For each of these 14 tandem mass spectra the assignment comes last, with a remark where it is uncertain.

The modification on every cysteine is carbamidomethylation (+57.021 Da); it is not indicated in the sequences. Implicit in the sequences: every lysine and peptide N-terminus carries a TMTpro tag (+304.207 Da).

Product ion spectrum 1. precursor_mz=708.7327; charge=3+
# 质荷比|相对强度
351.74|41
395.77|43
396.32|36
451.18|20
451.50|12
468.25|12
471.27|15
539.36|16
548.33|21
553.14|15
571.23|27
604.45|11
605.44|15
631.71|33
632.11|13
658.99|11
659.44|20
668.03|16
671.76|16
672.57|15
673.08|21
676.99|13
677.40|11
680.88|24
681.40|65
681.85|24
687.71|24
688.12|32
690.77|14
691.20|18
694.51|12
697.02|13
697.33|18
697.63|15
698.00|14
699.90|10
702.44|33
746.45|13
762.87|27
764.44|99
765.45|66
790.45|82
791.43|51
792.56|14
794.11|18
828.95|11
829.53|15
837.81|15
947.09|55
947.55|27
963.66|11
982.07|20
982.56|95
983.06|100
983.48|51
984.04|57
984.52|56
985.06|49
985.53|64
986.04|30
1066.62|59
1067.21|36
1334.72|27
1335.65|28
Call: YAGGNPVCVRPTPK - weak, 60%
Peak identities: 451.18 -> y1; 468.25 -> b1; 539.36 -> b2; 548.33 -> y2; 553.14 -> y13+++ or b8-H2O++; 680.88 -> b10-H2O++; 746.45 -> y4; 837.81 -> b13++; 963.66 -> b7

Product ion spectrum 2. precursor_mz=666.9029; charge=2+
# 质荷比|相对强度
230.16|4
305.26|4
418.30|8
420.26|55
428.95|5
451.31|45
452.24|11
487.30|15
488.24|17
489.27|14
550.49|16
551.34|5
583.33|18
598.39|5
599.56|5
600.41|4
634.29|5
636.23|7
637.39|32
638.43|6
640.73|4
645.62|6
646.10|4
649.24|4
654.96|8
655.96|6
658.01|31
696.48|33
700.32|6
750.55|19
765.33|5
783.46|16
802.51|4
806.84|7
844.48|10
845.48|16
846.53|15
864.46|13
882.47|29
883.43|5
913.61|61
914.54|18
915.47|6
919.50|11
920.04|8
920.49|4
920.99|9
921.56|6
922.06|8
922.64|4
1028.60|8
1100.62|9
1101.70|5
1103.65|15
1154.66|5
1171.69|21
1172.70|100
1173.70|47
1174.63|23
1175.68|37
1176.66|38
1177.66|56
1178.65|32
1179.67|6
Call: none found

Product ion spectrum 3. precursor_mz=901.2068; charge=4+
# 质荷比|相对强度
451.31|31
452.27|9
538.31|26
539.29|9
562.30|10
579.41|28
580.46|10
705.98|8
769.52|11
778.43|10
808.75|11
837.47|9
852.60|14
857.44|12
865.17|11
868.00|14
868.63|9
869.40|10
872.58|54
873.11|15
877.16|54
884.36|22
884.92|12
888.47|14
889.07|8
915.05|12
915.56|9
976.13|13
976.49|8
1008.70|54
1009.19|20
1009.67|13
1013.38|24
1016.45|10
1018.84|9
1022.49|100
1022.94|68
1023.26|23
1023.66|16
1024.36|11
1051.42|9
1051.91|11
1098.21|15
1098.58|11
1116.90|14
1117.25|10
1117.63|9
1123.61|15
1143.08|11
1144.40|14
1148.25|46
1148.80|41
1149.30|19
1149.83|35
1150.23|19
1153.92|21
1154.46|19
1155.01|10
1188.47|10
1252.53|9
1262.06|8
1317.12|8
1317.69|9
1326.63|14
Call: TSEGVTNEKGTDSQAMEEEKPEGHV - very weak, 35%
Peak identities: 538.31 -> y5; 539.29 -> y5 isotope; 778.43 -> b5; 976.49 -> b7-NH3; 1022.49 -> b14++ or b20+++

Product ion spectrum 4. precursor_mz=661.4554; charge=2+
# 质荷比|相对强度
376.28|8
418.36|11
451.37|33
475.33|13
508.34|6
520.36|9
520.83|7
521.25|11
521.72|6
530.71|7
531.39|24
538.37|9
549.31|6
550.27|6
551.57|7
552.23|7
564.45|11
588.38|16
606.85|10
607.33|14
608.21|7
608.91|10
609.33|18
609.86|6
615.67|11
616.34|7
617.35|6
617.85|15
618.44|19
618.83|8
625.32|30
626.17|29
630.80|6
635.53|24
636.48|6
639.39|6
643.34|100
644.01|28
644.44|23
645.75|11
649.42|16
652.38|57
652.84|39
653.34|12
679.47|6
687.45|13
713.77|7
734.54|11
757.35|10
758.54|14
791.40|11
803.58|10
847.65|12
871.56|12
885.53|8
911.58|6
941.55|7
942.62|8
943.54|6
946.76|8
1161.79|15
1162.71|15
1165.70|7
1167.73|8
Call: AVLVALK - strong, 85%
Peak identities: 376.28 -> b1; 451.37 -> y1; 475.33 -> b2; 564.45 -> y2; 588.38 -> b3; 618.44 -> y3-NH3; 635.53 -> y3; 636.48 -> y3 isotope; 652.38 -> parent-H2O++; 687.45 -> b4; 734.54 -> y4; 758.54 -> b5; 847.65 -> y5; 871.56 -> b6; 946.76 -> y6

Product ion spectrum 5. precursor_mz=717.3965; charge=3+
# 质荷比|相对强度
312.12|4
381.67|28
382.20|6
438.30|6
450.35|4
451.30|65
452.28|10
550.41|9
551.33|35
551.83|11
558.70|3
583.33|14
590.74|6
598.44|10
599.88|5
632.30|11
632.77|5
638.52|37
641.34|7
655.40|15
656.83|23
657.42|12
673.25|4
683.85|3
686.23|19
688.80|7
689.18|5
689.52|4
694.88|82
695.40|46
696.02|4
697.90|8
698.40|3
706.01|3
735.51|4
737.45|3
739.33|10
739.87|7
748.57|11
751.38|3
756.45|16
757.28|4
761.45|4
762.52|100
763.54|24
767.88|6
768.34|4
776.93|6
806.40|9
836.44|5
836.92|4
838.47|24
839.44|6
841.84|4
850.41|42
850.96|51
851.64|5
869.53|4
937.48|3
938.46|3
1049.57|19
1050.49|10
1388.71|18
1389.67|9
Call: no reliable match

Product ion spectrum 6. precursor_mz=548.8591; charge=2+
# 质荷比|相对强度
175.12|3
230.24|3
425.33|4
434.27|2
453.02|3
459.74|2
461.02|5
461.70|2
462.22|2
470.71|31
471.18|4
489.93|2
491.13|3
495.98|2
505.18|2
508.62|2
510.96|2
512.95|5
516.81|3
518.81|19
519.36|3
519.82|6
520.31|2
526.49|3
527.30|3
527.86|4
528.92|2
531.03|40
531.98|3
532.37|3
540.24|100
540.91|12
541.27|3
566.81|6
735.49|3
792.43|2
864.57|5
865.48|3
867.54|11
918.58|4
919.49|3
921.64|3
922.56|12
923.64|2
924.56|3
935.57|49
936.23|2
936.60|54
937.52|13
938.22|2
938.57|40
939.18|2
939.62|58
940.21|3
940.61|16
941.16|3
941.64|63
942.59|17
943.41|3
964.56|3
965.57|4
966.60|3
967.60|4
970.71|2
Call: unidentified

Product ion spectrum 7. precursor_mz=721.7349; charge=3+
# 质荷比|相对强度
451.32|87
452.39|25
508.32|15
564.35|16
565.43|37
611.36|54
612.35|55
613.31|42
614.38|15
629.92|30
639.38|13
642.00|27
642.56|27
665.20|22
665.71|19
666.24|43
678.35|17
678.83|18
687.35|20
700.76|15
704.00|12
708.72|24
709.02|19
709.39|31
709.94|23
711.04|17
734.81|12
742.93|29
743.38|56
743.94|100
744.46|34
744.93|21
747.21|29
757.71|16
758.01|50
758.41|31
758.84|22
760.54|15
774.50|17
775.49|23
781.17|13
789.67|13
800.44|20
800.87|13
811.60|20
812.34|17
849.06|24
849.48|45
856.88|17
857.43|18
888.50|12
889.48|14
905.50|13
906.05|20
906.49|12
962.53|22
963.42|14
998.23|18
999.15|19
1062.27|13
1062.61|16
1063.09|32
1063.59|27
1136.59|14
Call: unidentified

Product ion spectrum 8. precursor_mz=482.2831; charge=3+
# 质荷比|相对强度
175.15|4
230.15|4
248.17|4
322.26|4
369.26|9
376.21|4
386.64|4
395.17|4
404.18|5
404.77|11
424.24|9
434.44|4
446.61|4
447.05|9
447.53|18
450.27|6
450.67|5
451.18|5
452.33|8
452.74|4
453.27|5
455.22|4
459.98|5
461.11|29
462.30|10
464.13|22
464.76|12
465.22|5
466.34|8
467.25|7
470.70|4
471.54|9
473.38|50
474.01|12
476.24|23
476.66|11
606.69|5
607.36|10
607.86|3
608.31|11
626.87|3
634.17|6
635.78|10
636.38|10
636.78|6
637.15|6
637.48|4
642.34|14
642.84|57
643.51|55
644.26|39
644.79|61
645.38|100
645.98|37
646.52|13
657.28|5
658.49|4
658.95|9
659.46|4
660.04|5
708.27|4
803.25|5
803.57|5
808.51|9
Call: KASGSSSGR - very weak, 35%
Peak identities: 175.15 -> y1; 369.26 -> b1++; 404.77 -> b2++; 607.36 -> b7++; 635.78 -> b8++; 708.27 -> y8; 808.51 -> b2

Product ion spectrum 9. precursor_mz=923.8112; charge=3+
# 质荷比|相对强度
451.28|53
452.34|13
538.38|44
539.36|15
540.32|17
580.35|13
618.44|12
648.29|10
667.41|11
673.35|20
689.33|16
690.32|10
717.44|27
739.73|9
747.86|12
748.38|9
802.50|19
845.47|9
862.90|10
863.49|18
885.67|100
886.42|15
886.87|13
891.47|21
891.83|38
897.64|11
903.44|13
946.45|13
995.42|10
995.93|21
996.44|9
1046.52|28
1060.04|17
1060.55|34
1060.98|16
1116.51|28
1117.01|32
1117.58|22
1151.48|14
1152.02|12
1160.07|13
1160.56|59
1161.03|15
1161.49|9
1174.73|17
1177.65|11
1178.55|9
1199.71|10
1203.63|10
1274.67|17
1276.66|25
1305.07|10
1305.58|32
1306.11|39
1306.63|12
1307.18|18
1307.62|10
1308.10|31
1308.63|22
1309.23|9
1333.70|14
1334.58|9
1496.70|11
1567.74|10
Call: unknown

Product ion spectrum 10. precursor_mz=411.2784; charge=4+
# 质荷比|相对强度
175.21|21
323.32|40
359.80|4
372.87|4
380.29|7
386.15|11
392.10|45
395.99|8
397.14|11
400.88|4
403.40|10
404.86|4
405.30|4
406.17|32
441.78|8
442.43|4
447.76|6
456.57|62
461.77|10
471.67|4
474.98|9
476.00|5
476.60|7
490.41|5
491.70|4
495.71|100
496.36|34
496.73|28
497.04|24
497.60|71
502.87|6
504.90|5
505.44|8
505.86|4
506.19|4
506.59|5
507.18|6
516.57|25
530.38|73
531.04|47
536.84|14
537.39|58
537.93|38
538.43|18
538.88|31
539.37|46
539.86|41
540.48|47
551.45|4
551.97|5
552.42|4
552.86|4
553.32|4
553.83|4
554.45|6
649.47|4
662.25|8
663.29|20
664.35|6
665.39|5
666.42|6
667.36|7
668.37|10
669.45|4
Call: unassigned

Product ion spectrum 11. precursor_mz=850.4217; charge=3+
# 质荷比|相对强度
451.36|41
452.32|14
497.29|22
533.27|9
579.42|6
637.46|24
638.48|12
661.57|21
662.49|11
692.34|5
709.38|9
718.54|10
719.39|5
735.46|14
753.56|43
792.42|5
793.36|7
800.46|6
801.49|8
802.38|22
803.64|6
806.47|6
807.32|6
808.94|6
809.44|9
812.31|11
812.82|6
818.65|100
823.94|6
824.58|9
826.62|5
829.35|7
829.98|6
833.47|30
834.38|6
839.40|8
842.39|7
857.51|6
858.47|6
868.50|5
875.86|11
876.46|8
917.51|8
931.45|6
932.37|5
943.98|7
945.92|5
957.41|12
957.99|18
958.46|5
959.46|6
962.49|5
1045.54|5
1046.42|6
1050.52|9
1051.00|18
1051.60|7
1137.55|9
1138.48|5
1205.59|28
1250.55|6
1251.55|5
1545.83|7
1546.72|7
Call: no peptide assigned

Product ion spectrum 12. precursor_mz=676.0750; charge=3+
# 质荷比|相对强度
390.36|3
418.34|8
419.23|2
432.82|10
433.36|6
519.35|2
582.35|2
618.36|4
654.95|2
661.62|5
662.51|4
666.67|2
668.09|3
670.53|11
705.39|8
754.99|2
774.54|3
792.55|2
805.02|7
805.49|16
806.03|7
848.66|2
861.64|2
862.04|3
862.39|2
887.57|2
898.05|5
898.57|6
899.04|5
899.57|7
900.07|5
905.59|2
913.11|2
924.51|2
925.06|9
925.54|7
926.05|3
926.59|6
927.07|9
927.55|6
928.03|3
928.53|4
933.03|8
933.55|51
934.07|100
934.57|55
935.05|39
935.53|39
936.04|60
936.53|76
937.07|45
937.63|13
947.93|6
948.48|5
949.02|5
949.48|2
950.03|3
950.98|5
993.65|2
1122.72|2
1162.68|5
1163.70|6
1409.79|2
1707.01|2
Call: IEALKATAASLSSR - very weak, 30%
Peak identities: 390.36 -> a1; 418.34 -> b1; 419.23 -> b1 isotope; 519.35 -> a2; 618.36 -> b3; 705.39 -> y11++; 792.55 -> y8; 805.02 -> y13++; 1163.70 -> b5

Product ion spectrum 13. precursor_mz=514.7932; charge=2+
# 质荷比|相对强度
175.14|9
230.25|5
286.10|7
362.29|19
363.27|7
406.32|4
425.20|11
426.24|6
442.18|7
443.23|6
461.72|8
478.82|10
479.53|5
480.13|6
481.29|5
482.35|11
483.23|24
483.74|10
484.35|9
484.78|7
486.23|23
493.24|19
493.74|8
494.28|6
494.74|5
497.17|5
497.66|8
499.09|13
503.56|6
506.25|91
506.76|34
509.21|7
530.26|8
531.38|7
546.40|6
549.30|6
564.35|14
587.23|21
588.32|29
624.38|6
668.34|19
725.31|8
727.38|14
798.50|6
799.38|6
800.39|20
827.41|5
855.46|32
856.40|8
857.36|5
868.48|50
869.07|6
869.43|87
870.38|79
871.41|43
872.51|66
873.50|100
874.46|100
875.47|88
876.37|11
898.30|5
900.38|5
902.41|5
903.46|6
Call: GPSPGPGR - weak, 40%; or PPSGPNR - very weak, 5%
Peak identities (top candidate): 175.14 -> y1; 362.29 -> b1; 363.27 -> b1 isotope; 483.23 -> y5; 506.25 -> parent-H2O++; 506.76 -> parent-NH3++; 546.40 -> b3

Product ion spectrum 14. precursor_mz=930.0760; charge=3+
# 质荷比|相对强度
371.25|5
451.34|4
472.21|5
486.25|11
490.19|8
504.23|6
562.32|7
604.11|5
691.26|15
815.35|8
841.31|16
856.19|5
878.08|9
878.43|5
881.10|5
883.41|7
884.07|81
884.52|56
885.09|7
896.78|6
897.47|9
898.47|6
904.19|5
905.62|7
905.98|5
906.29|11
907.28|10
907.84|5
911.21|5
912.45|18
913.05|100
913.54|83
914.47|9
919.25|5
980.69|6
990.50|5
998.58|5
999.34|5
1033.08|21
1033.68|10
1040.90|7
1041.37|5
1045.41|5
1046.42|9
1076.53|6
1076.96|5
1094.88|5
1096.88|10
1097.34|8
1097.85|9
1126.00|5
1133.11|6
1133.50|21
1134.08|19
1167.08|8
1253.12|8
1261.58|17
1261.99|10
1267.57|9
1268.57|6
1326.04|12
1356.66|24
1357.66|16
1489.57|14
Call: no reliable match

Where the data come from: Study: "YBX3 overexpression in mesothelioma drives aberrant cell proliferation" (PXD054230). Material from Homo sapiens was analysed. Sample details: material: cultured cells; mixed conditions: mesothelioma patient-derived cell lines 7T, 8T, 13T and healthy primary control cells. The proteins underwent trypsin digestion. Instrument = Orbitrap Fusion Lumos; fragmentation = CID. Low-resolution MS/MS; allow 0.5 m/z on fragment masses.